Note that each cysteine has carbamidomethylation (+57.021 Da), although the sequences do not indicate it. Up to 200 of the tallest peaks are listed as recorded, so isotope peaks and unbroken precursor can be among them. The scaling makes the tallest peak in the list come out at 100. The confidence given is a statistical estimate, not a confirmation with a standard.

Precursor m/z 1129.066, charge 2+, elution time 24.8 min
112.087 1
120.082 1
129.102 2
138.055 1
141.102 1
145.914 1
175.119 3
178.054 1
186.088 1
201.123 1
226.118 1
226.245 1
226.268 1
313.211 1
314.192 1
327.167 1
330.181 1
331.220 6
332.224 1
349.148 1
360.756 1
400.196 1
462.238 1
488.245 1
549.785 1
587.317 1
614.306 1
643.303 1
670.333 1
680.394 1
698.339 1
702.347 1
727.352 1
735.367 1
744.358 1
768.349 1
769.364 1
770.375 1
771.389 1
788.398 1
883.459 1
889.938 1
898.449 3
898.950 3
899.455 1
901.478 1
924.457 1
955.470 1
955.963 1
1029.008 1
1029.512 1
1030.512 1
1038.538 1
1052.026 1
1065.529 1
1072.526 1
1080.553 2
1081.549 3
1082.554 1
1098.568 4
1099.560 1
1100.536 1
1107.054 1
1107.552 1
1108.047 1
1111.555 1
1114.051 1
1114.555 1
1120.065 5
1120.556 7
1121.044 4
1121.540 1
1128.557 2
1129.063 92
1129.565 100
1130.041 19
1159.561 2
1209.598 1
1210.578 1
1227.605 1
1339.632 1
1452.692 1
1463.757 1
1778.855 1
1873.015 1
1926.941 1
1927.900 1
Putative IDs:
- LSFNPTQLEEPGSLGPSGDRR - 99%
Modified residues: none; Molecular formula: C96H153N29O34; Explained intensity: 82%; Backbone bonds with an ion: 10 of 20; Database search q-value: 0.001; Observed mass: 2256.117 Da; Order not shown by the fragments: P5-Q7, P11-D19
Peak annotations:
175.119 y_1
331.220 y_2
1098.568 y_11
549.785 y_11²⁺
1227.605 y_12
614.306 y_12²⁺
735.367 y_14²⁺
898.449 y_17²⁺
955.470 y_18²⁺
1029.008 y_19²⁺
1072.526 y_20²⁺
201.123 b_2
462.238 b_4
788.398 b_7
901.478 b_8
1030.512 b_9
1159.561 b_10
313.211 y_2-H2O
314.192 y_2-NH3
670.333 y_6-NH3
727.352 y_7-NH3
1080.553 y_11-H2O
1081.549 y_11-NH3
1209.598 y_12-H2O
1210.578 y_12-NH3
1339.632 y_13-NH3
1452.692 y_14-NH3
1778.855 y_17-NH3
889.938 y_17-NH3²⁺
330.181 b_3-H2O
643.303 b_6-NH3
770.375 b_7-H2O
883.459 b_8-H2O
1120.065 p-H2O²⁺
1129.063 p²⁺
327.167 PTQ internal
349.148 SFN internal
698.339 PTQLEE internal
112.087 imm(R-NH3)
120.082 imm(F)
332.224 y_2 13C
898.950 y_17²⁺ 13C
899.455 y_17²⁺ 13C2
955.963 y_18²⁺ 13C
1029.512 y_19²⁺ 13C
1082.554 y_11-NH3 13C
1129.565 p²⁺ 13C

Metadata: Protease for the digest: trypsin. The instrument used was Orbitrap Exploris 480.